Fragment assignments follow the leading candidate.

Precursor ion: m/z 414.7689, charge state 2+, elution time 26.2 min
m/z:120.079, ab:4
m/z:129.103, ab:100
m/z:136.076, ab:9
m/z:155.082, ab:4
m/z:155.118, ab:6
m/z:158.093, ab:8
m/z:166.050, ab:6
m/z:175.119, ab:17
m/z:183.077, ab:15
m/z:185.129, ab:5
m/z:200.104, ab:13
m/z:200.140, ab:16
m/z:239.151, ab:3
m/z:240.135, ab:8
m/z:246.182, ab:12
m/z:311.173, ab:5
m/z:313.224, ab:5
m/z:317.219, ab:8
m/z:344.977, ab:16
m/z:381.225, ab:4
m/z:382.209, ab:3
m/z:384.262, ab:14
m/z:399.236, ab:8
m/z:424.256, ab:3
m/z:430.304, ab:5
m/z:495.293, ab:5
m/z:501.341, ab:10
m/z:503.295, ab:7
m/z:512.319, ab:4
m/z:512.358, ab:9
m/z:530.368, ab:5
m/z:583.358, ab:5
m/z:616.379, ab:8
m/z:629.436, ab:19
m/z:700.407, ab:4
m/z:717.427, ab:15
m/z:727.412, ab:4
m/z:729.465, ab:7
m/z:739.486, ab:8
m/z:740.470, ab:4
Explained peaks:
246.182  y2
317.219  y3
430.304  y4
501.341  y5
629.436  y6
200.104  b2
399.236  b4
512.319  b5
583.358  b6
740.470  y7-NH3
183.077  b2-NH3
311.173  b3-NH3
381.225  b4-H2O
382.209  b4-NH3
495.293  b5-NH3
313.224  internal-KAL
384.262  internal-KALA
Rank 1: AQKALAKV
Est. probability: 99%
Lower-ranked matches: none in contention
Chemical formula: C37H69N11O10
Precursor mass error: +0.4 ppm
Bonds covered: 5 of 7
Organism: Homo sapiens
Precursor neutral mass: 827.523 Da

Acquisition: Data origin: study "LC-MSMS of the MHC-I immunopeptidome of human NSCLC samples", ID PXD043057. Species: Homo sapiens. Experimental condition: material: lung tumor tissue; clinical group: non-small cell lung carcinoma; extract: MHC class I immunoprecipitation (W6/32), eluted peptides. Protease: none. Tandem mass spectra were obtained on orbitrap.